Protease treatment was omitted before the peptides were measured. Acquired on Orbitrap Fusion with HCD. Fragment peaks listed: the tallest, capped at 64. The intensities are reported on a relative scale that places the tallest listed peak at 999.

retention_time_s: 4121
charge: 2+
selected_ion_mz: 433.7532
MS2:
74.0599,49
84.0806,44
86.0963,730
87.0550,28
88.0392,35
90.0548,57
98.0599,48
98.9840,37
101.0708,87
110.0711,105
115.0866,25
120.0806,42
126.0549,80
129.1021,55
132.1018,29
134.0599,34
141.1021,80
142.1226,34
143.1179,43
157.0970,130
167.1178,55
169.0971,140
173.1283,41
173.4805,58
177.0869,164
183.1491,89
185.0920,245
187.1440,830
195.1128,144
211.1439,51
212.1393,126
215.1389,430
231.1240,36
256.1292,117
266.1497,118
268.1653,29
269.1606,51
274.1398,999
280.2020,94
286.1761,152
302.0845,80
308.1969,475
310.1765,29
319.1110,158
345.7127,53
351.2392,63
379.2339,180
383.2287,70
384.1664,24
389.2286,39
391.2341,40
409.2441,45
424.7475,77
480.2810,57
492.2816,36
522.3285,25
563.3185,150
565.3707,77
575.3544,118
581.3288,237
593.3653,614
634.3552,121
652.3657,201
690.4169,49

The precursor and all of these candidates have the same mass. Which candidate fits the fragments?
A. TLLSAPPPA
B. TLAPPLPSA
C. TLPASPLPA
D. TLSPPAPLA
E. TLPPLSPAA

Answer B: TLAPPLPSA. Matching b and y ions: 3 for A, 11 for B, 4 for C, 3 for D and 5 for E.

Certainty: secure, 99%
Matched peaks:
y1 +A 90.0548
y2 +S 177.0869
y3 +P 274.1398
y6 +PPL 581.3288
y7 +A 652.3657
b2 +TL 215.1389
b3 +A 286.1761
b4 +P 383.2287
b5 +P 480.2810
b6 +L 593.3653
b7 +P 690.4169
y3-H2O 256.1292
y6-H2O 563.3185
y7-H2O 634.3552
b3-H2O 268.1653
b6-H2O 575.3544
a1 74.0599
a2 187.1440
a6 565.3707
precursor-H2O++ 424.7475
internal-AP-CO 141.1021
internal-PS-CO 157.0970
internal-PP-CO 167.1178
internal-AP 169.0971
internal-PL-CO 183.1491
internal-PS 185.0920
internal-PP 195.1128
internal-PL 211.1439
internal-APP 266.1497
internal-PPL 308.1969
internal-LAPP 379.2339
internal-PPLPS 492.2816
imm L/I 86.0963